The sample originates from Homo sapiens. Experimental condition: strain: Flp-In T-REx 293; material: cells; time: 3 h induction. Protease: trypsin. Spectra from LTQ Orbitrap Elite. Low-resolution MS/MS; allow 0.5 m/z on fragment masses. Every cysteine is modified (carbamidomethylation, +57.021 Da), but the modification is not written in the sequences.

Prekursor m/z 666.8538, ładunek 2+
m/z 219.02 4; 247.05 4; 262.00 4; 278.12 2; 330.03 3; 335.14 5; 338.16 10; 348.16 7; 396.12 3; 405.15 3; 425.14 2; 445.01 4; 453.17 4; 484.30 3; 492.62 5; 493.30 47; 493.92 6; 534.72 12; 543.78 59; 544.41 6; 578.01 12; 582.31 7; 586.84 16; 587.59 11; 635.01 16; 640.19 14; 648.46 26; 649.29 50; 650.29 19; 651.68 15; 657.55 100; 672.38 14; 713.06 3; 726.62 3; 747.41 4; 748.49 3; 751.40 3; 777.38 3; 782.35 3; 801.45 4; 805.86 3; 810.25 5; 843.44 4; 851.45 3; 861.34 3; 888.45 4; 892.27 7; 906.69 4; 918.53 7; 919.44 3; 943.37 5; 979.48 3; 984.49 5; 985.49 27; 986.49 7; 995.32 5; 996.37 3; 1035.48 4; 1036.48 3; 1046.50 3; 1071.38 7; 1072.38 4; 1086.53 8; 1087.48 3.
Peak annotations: y3 +HSR[Label:13C(6)] = 405.15 | y6 +PVA = 672.38 | y7 +E = 801.45 | y8 +S = 888.45 | y9 +P = 985.49 | y9++ = 493.30 | y10 +T = 1086.53 | y10++ = 543.78 | b2 +FV = 247.05 | b3 +T = 348.16 | y10-H2O++ = 534.72 | b3-H2O = 330.03 | a2 = 219.02 | precursor-H2O++ = 657.55 | y9 isotope = 986.49 | y10 isotope = 1087.48
Possible identities:
1. FVTPSEPVAHSR[Label:13C(6)] (confidence 99%)
Modifications: a heavy SILAC label on R12
Formula: C53[13C]6H91N17O18
Calculated mass: 1331.6929 Da
Mass error: +0.1 ppm
Explained intensity: 47%
Cleavages seen: 6 of 11
Protein: Insulin receptor substrate 4 (IRS4, O14654)
Protein positions: 399-410